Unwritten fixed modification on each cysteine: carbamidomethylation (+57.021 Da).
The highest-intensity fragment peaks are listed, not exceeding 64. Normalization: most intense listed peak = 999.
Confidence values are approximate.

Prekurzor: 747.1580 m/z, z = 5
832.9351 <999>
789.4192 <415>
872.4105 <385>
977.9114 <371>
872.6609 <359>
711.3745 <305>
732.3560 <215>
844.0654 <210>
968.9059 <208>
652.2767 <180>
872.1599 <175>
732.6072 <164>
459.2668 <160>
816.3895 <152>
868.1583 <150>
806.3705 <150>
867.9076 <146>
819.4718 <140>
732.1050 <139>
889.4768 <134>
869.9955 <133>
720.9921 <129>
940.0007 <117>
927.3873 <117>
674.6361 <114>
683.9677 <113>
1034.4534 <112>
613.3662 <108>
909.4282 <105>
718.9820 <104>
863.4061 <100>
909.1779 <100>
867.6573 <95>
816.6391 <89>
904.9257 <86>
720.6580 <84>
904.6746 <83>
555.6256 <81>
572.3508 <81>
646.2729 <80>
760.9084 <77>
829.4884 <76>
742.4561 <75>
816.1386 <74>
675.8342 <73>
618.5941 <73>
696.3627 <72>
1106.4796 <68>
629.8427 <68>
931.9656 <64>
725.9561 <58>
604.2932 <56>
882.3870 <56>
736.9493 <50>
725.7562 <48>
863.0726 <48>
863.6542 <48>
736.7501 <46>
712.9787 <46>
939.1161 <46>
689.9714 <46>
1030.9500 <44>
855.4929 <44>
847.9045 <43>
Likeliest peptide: VFSHPQDCAQHLM[Oxidation]NGDTLSGVYTIFLNGELSHK - weak
What each peak is:
y(15)+++: 555.6256
b(16)+++: 618.5941
y(11)++: 629.8427
b(17)+++: 652.2767
b(18)+++: 689.9714
y(12)++: 711.3745
b(19)+++: 718.9820
y(13)++: 760.9084
y(14)++: 789.4192
y(15)++: 832.9351
y(16)++: 889.4768
b(16)++: 927.3873
y(17)++: 940.0007
b(17)-H2O++: 968.9059
b(17)++: 977.9114
b(18)++: 1034.4534
b(20)++: 1106.4796

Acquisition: Sample source (organism): Mus musculus. Conditions of this sample: material: hippocampal synaptosomes; treatment: DSSO cross-linking. Enzymatic digestion was performed using trypsin. How were the spectra acquired? On LTQ Orbitrap, using CID.